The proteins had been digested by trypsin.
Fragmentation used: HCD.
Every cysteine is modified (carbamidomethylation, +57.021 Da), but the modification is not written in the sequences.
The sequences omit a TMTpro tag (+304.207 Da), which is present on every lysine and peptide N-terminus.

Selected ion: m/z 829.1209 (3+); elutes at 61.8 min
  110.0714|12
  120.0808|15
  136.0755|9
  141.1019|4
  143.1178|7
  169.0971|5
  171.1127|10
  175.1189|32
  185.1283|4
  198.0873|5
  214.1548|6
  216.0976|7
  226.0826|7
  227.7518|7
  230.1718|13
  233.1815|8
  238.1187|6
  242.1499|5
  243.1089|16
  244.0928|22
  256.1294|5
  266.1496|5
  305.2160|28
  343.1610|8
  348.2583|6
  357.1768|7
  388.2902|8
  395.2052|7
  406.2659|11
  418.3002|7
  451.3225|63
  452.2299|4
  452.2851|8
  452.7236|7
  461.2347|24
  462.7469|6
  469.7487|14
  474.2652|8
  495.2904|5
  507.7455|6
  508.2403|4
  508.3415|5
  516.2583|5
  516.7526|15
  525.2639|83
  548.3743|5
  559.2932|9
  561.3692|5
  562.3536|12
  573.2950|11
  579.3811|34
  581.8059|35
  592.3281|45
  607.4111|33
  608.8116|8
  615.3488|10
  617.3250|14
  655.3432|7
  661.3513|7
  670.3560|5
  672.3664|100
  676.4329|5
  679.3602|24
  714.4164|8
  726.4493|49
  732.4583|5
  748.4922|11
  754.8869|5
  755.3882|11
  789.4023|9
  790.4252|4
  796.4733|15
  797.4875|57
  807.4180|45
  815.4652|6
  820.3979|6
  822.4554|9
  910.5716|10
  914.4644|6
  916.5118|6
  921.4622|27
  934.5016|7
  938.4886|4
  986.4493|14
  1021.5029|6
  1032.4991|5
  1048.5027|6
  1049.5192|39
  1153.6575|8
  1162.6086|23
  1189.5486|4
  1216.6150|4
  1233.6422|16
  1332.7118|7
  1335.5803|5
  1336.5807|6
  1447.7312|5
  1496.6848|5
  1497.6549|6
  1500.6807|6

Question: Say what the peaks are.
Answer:
451.3225  y1
797.4875  y4
726.4493  y3
807.4180  b5
592.3281  b3
1049.5192  b7
579.3811  y2
305.2160  tag ion
921.4622  b6
679.3602  b4
1162.6086  b8
1233.6422  b9
120.0808  Imm-F
562.3536  y2-NH3
406.2659  b1
910.5716  y5
789.4023  b5-H2O
343.1610  internal-VDQ
1153.6575  y7
357.1768  internal-DQI
1332.7118  b10
661.3513  b4-H2O
1447.7312  b11
561.3692  y2-H2O
1032.4991  b7-NH3
1216.6150  b9-NH3

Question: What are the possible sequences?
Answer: TGESQNQLAVDQIAFQK
Confidence: 0.99
Could also be: none

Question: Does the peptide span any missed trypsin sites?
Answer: There are none.

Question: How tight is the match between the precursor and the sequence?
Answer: The deviation from the calculated m/z of 829.1229 is -2.4 ppm.